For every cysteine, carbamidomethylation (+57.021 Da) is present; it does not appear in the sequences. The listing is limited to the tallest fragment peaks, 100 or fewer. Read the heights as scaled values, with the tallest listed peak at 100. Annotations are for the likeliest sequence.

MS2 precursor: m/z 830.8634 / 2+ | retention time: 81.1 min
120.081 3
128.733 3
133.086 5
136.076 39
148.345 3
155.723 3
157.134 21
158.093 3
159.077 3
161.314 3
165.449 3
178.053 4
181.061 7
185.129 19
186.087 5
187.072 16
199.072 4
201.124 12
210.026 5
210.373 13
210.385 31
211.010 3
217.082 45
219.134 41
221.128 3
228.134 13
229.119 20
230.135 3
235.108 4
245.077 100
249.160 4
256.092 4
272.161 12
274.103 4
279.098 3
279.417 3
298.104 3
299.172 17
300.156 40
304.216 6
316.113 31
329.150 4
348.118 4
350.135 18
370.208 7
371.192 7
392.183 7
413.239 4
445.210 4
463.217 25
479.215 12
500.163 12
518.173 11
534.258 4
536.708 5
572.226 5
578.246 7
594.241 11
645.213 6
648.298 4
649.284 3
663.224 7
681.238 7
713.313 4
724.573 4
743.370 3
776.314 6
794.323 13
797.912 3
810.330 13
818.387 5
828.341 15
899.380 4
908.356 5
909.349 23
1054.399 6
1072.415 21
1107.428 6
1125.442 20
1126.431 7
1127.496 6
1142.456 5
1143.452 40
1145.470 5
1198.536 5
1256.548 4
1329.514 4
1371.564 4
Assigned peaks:
136.076,imm Y
157.134,AI-CO internal
159.077,AN(deam)-CO internal
185.129,AI internal
187.072,AN(deam) internal
201.124,y2-H2O
217.082,a2
219.134,y2
229.119,LD internal
235.108,YA internal
245.077,b2
256.092,AN(deam)S-H2O internal
272.161,y3-H2O
274.103,AN(deam)S internal
279.098,DY internal
298.104,b3-H2O
300.156,AIN(deam) internal
316.113,b3
350.135,DYA internal
371.192,AIN(deam)A internal
392.183,YLD internal
413.239,IN(deam)AL internal
463.217,LDYA internal
479.215,N(deam)SYL internal
500.163,b5-H2O
518.173,b5
663.224,b6-H2O
681.238,b6
776.314,b7-H2O
794.323,b7
909.349,b8
1054.399,b9-H2O
1072.415,b9
1125.442,b10-H2O
1126.431,b10-NH3
1143.452,b10
1371.564,b12
Match: DEAN(deam)SYLDYAIN(deam)ALS
P(correct): 98%
Alternatives: none close
PTMs: deamidation on N4 and deamidation on N12; Monoisotopic mass: 1659.7152 Da; Intensity explained: 69%; Protein's organism: Synechocystis sp.; Observed mass: 1659.712 Da; Residues whose order the peaks leave open: D1-E2, N4-S5, I11-N12, L14-S15

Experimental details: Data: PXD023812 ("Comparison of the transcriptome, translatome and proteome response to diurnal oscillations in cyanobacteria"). The sample was taken from Synechocystis sp. PCC 6803 substr. GT-I. Conditions of this sample: strain: PCC 6803 substrain GT-I; material: cells; medium: BG-11; setting: turbidostat photobioreactor, artificial day-night light regime, 7% CO2. enzyme=trypsin. The spectra come from Q Exactive HF, and fragmentation was by HCD.